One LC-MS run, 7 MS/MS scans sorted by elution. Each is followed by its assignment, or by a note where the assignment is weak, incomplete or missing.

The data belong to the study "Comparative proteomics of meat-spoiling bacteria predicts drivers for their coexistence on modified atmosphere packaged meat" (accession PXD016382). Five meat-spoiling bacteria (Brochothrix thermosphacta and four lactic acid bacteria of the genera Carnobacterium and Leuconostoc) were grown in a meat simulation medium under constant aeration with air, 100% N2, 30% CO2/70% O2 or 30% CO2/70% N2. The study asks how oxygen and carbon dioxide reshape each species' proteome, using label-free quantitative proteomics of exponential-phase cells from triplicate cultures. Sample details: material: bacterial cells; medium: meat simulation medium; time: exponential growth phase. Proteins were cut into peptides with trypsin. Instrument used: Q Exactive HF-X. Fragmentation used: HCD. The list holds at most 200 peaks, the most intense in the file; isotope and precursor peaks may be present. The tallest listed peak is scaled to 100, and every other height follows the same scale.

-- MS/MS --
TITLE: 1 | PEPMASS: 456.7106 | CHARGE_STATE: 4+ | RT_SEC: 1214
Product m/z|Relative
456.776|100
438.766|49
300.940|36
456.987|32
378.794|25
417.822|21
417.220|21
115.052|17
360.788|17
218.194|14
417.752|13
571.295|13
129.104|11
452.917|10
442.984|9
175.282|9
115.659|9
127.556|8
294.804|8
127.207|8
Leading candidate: none found

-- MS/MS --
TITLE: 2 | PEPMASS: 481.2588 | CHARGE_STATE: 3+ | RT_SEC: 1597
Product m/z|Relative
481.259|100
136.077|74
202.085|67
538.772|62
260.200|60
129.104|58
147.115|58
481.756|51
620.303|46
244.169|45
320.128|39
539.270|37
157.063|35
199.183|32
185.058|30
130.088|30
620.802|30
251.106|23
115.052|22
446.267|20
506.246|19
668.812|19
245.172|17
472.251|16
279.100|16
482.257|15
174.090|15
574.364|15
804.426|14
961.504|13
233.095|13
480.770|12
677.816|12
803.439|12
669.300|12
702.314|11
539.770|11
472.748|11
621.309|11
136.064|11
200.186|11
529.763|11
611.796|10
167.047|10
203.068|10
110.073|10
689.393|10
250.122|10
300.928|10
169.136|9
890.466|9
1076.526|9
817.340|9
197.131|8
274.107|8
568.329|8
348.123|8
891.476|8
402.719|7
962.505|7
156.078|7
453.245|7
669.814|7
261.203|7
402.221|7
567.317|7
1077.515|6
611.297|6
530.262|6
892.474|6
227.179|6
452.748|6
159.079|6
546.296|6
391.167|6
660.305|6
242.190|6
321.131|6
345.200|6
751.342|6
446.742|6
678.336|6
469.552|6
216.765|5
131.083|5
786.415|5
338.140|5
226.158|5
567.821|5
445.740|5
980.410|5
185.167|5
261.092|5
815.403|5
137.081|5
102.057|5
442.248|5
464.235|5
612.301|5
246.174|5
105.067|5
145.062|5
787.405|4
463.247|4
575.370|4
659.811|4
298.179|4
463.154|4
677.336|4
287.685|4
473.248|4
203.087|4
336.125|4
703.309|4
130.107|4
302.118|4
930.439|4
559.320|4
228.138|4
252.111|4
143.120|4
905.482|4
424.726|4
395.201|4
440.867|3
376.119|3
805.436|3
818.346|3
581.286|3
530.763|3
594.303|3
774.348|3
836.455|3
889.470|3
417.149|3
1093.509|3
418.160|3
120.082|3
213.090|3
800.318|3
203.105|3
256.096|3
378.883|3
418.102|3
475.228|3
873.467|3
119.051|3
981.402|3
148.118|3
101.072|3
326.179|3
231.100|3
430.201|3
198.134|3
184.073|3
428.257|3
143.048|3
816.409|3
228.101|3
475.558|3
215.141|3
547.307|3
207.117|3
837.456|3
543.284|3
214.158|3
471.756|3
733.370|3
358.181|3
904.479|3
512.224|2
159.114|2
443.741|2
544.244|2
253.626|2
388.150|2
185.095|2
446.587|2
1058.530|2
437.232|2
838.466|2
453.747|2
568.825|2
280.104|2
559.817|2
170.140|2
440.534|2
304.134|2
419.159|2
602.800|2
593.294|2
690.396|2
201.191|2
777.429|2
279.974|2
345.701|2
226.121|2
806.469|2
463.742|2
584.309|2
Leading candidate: unidentified

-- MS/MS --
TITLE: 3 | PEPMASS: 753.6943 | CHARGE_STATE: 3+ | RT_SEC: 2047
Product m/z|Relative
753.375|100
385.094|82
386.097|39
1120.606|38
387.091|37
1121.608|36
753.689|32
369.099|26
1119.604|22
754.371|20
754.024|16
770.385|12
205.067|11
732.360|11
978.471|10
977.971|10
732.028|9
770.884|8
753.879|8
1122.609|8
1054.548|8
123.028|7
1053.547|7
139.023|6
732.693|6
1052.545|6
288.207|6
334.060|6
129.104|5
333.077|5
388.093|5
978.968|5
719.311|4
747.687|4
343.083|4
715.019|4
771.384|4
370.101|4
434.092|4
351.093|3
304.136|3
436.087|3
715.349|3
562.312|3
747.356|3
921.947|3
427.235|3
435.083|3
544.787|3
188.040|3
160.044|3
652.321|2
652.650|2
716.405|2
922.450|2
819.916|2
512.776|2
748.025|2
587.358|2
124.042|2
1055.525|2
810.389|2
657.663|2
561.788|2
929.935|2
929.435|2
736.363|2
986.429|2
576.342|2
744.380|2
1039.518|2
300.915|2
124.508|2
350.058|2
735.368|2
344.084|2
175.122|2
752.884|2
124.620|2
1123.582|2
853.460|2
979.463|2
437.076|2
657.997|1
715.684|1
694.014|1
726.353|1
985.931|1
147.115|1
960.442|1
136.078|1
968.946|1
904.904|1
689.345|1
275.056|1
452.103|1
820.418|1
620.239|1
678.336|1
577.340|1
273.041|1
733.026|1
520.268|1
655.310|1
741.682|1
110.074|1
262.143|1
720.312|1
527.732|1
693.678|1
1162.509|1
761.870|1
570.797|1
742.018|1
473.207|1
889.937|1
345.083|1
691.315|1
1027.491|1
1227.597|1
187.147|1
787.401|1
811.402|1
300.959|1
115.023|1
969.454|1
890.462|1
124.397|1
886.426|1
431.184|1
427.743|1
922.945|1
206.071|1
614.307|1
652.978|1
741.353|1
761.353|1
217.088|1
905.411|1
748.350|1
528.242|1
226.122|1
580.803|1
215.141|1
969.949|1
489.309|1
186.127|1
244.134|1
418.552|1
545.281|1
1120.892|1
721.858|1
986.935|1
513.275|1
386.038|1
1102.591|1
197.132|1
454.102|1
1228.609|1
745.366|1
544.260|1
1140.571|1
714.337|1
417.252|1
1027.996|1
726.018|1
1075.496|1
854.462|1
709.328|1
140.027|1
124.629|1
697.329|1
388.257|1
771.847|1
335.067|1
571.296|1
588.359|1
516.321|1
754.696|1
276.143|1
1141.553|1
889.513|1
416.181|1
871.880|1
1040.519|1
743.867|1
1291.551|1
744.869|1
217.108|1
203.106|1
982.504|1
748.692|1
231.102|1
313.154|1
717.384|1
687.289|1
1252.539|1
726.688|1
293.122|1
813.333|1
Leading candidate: not identified

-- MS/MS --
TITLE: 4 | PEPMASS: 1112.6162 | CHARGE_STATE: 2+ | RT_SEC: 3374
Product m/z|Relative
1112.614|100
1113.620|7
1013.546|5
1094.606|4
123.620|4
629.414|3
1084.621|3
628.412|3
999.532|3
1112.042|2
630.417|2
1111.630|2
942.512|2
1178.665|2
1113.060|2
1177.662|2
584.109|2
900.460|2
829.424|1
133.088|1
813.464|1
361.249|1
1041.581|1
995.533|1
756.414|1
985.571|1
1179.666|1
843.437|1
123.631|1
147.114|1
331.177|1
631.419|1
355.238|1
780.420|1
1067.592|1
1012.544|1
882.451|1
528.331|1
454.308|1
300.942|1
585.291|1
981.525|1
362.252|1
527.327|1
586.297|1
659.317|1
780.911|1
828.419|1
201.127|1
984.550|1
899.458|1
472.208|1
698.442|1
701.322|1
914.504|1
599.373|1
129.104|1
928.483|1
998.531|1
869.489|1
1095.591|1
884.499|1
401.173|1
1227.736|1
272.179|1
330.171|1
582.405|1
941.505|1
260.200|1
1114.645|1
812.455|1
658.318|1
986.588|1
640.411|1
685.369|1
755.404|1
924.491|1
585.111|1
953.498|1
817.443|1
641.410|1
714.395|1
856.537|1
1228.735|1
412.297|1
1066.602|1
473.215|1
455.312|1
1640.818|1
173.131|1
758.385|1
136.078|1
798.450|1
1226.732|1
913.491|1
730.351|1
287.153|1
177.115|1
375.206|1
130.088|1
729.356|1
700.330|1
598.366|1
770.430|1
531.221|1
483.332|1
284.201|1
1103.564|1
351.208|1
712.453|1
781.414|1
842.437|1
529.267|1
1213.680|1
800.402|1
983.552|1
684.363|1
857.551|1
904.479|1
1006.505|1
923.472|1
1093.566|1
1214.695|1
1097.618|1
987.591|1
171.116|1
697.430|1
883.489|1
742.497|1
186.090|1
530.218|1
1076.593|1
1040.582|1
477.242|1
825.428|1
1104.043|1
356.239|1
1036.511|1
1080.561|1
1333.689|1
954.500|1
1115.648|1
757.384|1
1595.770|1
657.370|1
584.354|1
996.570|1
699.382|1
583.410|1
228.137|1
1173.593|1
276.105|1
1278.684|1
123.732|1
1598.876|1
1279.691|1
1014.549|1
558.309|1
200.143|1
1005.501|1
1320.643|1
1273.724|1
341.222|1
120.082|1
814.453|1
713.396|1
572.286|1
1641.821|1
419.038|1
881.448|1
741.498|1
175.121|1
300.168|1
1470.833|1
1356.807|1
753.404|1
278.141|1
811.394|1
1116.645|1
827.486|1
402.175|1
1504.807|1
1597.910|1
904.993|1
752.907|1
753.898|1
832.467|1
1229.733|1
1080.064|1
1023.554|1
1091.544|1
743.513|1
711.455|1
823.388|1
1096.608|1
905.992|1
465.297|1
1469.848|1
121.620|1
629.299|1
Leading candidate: unidentified

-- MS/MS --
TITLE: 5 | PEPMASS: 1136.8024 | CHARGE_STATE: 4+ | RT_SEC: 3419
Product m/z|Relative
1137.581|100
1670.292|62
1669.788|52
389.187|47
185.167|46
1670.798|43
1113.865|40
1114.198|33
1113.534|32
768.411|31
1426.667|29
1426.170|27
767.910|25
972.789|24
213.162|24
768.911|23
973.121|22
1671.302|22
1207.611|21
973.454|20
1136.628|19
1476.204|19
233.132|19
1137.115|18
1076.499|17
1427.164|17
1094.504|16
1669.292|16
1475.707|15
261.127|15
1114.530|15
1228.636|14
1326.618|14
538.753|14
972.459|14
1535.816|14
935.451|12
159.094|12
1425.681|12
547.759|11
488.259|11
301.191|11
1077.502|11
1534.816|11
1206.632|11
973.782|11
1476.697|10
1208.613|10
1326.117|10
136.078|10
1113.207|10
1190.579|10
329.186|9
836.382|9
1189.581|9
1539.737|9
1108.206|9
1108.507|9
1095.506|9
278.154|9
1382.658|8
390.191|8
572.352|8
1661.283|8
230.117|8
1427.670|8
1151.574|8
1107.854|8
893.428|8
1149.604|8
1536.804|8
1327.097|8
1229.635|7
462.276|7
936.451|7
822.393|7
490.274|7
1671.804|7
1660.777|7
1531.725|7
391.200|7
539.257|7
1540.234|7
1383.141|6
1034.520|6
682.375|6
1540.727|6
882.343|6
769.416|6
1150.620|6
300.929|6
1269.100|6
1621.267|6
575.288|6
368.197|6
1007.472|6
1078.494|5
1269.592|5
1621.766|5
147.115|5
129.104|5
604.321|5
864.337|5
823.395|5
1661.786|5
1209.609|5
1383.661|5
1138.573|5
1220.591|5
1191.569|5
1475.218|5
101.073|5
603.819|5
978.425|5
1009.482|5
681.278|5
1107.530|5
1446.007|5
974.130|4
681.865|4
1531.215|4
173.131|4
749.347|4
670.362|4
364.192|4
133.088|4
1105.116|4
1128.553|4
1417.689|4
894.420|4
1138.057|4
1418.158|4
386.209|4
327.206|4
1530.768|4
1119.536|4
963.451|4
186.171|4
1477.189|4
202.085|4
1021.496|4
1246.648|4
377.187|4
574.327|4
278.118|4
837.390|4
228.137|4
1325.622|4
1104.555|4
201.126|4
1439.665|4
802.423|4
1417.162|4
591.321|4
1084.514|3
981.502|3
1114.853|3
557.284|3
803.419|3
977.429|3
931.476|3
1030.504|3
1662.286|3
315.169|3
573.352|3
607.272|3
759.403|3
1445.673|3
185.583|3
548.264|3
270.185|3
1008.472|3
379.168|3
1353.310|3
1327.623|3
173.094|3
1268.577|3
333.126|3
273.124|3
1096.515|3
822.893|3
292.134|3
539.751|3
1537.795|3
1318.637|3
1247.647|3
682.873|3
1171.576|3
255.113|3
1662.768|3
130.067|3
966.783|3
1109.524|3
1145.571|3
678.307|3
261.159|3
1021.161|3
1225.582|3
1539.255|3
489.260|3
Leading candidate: unknown

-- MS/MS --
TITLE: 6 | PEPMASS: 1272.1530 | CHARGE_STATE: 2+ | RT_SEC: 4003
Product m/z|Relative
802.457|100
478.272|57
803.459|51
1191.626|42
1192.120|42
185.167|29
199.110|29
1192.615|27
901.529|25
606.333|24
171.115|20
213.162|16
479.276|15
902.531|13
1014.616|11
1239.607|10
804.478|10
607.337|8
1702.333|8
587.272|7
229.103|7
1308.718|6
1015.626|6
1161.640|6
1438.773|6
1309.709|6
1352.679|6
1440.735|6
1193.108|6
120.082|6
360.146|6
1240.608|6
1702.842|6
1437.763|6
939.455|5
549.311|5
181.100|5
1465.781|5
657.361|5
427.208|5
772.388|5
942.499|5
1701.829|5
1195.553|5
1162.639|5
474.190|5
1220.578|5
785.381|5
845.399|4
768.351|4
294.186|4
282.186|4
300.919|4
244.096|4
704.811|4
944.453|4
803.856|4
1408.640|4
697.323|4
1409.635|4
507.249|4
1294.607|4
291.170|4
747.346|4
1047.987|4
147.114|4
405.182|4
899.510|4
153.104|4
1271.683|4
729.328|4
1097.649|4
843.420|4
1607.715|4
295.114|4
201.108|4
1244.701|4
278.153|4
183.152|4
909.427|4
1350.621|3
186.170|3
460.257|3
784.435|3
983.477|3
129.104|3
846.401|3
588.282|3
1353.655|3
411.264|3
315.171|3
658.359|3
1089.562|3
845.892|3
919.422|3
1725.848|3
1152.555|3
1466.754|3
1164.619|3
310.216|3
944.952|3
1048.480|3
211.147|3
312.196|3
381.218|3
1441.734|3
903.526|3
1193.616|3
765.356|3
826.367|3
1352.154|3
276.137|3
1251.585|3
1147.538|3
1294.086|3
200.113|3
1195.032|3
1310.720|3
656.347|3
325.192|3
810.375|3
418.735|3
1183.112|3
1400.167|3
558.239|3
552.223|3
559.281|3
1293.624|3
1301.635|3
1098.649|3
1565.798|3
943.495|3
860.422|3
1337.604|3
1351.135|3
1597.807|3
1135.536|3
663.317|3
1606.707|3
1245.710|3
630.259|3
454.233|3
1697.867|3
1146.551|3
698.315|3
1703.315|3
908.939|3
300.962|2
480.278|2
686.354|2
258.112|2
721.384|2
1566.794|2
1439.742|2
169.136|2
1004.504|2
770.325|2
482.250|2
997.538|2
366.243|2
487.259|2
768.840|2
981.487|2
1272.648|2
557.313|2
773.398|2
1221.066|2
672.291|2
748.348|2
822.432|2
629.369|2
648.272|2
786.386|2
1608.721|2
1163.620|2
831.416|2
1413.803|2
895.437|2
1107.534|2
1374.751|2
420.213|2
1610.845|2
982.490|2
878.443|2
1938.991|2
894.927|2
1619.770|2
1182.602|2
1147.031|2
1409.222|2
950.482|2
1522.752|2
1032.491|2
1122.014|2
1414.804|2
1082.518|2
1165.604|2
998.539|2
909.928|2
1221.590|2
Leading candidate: unknown

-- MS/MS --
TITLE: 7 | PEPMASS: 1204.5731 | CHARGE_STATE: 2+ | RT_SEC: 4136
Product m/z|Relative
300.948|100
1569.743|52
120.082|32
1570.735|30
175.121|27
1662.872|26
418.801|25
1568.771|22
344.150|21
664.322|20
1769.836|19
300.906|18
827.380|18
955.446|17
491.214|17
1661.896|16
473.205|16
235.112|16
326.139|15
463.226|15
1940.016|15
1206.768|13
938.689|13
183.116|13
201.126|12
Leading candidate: unknown